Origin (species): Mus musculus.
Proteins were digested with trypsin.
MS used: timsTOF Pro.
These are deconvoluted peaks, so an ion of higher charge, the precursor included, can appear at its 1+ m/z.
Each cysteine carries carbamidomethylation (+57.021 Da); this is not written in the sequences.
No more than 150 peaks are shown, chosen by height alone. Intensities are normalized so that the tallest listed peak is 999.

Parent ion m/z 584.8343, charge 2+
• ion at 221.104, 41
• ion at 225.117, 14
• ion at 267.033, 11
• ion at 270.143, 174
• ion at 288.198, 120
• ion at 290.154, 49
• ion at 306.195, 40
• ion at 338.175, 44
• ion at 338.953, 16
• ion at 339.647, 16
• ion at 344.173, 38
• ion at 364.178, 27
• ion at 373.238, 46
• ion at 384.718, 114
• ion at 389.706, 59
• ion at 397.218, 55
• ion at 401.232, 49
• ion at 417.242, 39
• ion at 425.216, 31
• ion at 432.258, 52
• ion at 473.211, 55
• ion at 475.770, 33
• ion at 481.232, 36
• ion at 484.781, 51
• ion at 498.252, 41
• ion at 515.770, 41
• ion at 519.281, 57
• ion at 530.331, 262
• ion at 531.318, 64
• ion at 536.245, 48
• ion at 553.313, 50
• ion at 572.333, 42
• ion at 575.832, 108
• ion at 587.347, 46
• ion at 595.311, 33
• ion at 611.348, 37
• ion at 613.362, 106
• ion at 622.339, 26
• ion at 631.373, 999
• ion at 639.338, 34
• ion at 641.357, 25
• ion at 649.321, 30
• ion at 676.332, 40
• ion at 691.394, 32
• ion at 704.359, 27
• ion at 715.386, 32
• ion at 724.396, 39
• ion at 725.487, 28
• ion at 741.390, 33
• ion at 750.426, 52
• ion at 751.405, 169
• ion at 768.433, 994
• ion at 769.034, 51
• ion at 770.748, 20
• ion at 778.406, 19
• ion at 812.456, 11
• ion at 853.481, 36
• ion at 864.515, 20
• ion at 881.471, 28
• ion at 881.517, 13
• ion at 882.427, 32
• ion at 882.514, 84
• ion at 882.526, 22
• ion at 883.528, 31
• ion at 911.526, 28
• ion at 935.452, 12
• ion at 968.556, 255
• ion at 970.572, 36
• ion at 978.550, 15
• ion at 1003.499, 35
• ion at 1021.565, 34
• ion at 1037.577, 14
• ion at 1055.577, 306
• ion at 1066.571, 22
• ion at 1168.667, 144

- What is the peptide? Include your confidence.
  LSSLHTLELR [0.99]

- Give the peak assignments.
  631.37: y5, 768.43: y6, 1055.58: y9, 530.33: y4, 968.56: y8, 270.14: b3-H2O, 751.41: y6-NH3, 1168.67: prec, 288.20: y2, 384.72: y6^2, 575.83: prec-H2O^2, 613.36: y5-H2O, 519.28: y9-H2O^2, 750.43: y6-H2O, 432.26: y7-H2O^2, 484.78: y8^2, 401.23: b4, 417.24: y3, 611.35: a6, 639.34: b6, 475.77: y8-H2O^2, 881.47: b8, 1037.58: y9-H2O, 881.52: y7

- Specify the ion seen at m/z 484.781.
  Assignment for m/z 484.781: y8^2, i.e. the last 8 residues (SLHTLELR), charge 2+.

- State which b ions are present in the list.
  b4, b6 and b8.

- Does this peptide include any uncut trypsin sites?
  Zero.